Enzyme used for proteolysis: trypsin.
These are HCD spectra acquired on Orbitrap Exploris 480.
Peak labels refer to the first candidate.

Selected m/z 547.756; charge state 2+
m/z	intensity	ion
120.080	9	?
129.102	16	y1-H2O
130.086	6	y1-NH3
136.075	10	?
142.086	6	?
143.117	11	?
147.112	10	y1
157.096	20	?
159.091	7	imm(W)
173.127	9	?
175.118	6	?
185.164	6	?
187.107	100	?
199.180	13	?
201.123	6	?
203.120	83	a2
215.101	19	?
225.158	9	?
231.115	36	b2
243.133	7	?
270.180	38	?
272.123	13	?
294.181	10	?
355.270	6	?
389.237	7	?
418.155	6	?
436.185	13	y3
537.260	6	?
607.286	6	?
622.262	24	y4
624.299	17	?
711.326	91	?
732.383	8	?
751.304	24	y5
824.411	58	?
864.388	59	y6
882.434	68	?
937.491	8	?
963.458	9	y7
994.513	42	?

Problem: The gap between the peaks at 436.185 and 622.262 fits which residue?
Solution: The spacing of 186.077 matches tryptophan (W), whose residue mass is 186.079.

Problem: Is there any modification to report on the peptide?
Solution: Yes, the peptide carries carbamidomethylation on C6.

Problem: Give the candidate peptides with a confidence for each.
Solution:
* MVIEWC(+57.02)EK (secure, 99%)